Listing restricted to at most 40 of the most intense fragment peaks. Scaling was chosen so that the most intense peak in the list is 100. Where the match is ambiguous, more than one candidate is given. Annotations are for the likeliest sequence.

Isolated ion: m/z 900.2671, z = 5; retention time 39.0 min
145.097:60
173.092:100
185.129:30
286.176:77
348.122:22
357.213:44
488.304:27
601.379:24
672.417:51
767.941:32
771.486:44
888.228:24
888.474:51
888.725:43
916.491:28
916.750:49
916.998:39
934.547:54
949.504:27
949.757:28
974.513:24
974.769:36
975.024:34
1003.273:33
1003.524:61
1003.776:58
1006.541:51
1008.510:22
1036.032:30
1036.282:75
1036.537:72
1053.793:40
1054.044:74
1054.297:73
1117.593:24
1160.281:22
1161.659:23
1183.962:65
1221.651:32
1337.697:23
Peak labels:
ion	m/z
y5	601.38
y6 +A	672.42
y7 +V	771.49
y8 +Y	934.55
y13++	767.94
y17++	1006.54
y29+++	1117.59
y30+++ +Q	1160.28
y31+++ +A	1183.96
y32+++ +I	1221.65
b2 +TA	173.09
b3 +I	286.18
b4 +A	357.21
y16-NH3++	949.50
a2	145.10
int. AI	185.13
int. MDT	348.12
Peptide call: TAIAMDTMIAQAEQNRLAEEGKLPDHQPLYNIYVAIGQKR (90%)
Theoretical neutral mass: 4496.2944 Da; Precursor error: +1.0 ppm; Explained intensity: 44%; Cleavages seen: 13 of 39; From protein: ATP synthase subunit alpha (atpA, B2UNX6); Species: Akkermansia muciniphila; Order taken from the database: T1-A2, M5-M8, A12-L23, P24-Q27, P28-I32, I36-R40

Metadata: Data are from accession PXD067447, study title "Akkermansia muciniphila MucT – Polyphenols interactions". Taxon: Akkermansia muciniphila ATCC BAA-835. Experimental condition: strain: MucT (ATCC BAA-835); material: cells; medium: basal medium; treatment: vehicle control; time: 21 h. Digestion protease: trypsin. Tandem mass spectra were obtained on Orbitrap Exploris 480 by means of HCD fragmentation.